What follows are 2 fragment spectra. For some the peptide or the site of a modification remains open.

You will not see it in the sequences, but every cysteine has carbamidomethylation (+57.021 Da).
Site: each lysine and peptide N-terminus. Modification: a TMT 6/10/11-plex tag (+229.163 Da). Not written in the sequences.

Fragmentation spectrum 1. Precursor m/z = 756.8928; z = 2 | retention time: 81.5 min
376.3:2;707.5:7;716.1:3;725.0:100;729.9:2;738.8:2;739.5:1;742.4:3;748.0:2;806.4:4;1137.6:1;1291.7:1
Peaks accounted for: 376.3 y1 +K; 707.5 y4 +AME; 806.4 b6; 1137.6 b9 +AME
Matches:
* GM[Oxidation]GSLDAMEK (tentative)

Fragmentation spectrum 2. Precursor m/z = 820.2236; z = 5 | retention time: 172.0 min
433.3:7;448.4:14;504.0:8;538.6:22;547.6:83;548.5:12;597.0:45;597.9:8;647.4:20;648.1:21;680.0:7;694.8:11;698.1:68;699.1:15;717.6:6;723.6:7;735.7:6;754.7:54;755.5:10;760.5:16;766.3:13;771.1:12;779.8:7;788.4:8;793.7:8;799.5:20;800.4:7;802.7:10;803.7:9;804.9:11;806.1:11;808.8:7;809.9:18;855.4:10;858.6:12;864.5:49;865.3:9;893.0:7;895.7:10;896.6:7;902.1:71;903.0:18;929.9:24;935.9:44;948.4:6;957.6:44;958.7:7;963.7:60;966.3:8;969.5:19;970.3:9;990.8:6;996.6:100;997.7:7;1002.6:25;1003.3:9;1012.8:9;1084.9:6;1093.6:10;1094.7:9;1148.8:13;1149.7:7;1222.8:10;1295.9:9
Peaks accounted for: 433.3 y2 +GK; 895.7 y6; 448.4 y6^2; 996.6 y7 +T; 1093.6 y8 +P; 547.6 y8^2; 597.0 y9^2 +V; 647.4 y10^2 +T; 698.1 y11^2 +T; 754.7 y12^2 +I; 735.7 b11^2; 771.1 b12^2 +A; 799.5 b13^2 +G; 1012.8 b17^2; 1084.9 b19^2 +GS; 723.6 b19^3; 1148.8 b20^2 +Q; 766.3 b20^3; 1295.9 b22^2 +FF; 864.5 b22^3; 935.9 b24^3 +IT; 997.7 y7 isotope
Matches:
* HDREGLLSM[Oxidation]ANAGPNTNGSQFFITTVPTPHLDGK (firm)

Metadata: Sample origin: Mus musculus. The proteins were cleaved with trypsin. Fragment spectra were generated by CID and measured on Orbitrap Fusion Lumos. Expect fragment mass errors of up to 0.5 m/z.